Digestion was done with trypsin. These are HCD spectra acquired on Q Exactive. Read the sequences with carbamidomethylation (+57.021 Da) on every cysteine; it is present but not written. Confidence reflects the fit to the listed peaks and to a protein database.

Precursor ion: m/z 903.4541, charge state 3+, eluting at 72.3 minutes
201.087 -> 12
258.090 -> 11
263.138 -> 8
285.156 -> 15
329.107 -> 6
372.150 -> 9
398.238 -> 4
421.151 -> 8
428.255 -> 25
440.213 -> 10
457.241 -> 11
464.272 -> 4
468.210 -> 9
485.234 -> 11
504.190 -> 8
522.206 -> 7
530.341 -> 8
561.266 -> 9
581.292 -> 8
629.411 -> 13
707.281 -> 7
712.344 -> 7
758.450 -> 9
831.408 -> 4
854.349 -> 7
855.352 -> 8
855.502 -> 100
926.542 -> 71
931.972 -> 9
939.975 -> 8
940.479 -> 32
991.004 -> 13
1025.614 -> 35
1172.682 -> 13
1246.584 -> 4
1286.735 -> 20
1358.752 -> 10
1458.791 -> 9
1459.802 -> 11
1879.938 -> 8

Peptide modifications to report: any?
Yes. Modification list: a diglycine remnant of ubiquitin on K22.

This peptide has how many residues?
Residue count: 23.

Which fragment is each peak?
ion	m/z
y6	855.502
y7	926.542
y8	1025.614
y6(2+)	428.255
y10	1286.735
int. NGL	285.156
y9	1172.682
y4	629.411
b2	201.087
b5	485.234
a5	457.241
y12 iso1	1459.802
int. PC	258.090
b5-NH3	468.210
b4	372.150
y5	758.450
y12	1458.791
y15(2+)	939.975
int. PCY	421.151
y3	530.341
b6-NH3	581.292
int. PCYTAN	707.281
int. NGLL	398.238

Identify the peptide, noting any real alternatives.
AENGLLMTPCYTANFVAPEVLK[GG]R
Certainty: secure, 99%
Competing matches: none

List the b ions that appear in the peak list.
b2, b4 and b5.

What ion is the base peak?
The ion y6 accounts for m/z 855.502: the last 6 residues (PEVLKR), charge 1+.

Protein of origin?
Ribosomal protein S6 kinase alpha-1 (Rps6ka1, P18653), residues 555 to 577; the same sequence is also encoded elsewhere (other genes: 3).